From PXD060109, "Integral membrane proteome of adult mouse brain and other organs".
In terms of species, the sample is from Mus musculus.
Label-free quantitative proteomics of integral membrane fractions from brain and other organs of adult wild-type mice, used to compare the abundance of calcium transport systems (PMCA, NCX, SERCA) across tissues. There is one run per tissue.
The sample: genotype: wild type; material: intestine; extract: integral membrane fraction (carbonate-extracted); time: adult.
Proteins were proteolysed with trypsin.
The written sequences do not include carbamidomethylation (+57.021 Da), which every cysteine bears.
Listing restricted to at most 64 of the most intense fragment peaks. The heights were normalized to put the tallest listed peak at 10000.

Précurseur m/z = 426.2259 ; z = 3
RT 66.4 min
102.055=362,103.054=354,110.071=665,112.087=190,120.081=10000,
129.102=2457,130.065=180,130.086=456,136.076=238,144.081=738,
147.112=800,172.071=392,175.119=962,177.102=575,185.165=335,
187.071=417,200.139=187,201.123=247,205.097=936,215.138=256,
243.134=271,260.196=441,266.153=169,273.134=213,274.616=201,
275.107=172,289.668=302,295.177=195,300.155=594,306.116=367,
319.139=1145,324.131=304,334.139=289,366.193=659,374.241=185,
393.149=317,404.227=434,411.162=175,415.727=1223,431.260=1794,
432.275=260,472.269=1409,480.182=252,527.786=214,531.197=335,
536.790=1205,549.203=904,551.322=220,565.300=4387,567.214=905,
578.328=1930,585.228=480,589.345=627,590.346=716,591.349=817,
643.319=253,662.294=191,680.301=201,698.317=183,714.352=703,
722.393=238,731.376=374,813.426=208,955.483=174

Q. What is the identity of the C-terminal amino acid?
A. Residue: arginine (R).

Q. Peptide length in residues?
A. Residue count: 11.

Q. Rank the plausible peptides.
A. FGELVAEEARR (confidence 99%)

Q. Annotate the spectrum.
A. 175.119 y1 | 266.153 y4^2 | 731.376 y6 | 366.193 y6^2 | 415.727 y7^2 | 472.269 y8^2 | 536.790 y9^2 | 565.300 y10^2 | 205.097 b2 | 334.139 b3 | 643.319 y5-NH3 | 714.352 y6-NH3 | 813.426 y7-NH3 | 527.786 y9-H2O^2 | 177.102 a2 | 215.138 EL-CO internal | 243.134 EL internal | 300.155 GEL internal | 102.055 imm E | 112.087 imm R-NH3 | 120.081 imm F
Likely also present: EGHSSSLFGNIK, 3+, precursor 425.88. Ions: 147.112 y1 | 187.071 b2 | 260.196 y2 | 324.131 b3 | 374.241 y3 | 411.162 b4 | 431.260 y4 | 578.328 y5 | 585.228 b6